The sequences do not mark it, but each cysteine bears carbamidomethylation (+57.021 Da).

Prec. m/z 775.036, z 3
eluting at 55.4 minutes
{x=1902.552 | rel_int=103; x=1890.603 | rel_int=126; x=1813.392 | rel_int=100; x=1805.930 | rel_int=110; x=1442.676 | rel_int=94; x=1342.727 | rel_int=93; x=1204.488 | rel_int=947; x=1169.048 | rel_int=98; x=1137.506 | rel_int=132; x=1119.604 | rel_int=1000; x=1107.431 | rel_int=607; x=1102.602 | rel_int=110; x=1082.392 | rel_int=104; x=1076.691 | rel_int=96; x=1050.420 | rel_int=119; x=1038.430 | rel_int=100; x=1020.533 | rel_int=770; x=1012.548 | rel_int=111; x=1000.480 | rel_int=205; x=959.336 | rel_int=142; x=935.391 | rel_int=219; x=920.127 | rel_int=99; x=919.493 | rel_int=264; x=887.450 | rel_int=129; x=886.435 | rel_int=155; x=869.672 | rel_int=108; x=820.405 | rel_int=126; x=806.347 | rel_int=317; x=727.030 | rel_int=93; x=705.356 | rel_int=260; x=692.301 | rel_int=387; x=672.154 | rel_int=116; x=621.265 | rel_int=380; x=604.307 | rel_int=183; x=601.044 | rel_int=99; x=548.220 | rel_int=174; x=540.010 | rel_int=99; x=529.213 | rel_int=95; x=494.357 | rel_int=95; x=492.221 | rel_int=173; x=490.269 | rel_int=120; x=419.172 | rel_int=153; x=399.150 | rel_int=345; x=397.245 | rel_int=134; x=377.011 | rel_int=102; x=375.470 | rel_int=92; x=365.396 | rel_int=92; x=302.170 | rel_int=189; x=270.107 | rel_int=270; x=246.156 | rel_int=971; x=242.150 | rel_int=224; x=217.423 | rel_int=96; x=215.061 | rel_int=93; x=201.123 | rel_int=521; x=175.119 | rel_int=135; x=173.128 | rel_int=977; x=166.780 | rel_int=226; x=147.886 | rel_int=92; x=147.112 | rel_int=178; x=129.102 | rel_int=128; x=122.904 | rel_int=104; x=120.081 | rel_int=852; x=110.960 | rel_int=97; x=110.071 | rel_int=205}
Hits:
1. SLTLTNKFDVPGDENAEMDAR (confidence 0.99)
Mods: none
Molecular formula: C97H155N27O37S
Explained intensity: 62%
From protein: Ras GTPase-activating-like protein IQGAP1 (IQGAP1, P46940)
Taxon: Homo sapiens
Neutral mass: 2322.086 Da
Order taken from the database: S1-L2, L4-D9, M18-D19
Assigned peaks: 120.08 is imm. F; 173.13 is a2; 175.12 is y1; 201.12 is b2; 246.16 is y2; 270.11 is PGD internal; 302.17 is b3; 397.25 is b4-H2O; 399.15 is PGDE internal; 490.27 is KFDV internal; 492.22 is y4; 621.27 is y5; 692.30 is y6; 806.35 is y7; 935.39 is y8; 1020.53 is b9; 1050.42 is y9; 1107.43 is y10; 1119.60 is b10; 1204.49 is y11

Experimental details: Species: Homo sapiens. Conditions of this sample: clinical group: histologically normal; time: adult; material: CD8+ T cells; extract: basic reversed-phase peptide fractionation; method: basic reversed-phase fractionation, LTQ Orbitrap Velos; fraction: 23. How were the ions fragmented? By HCD.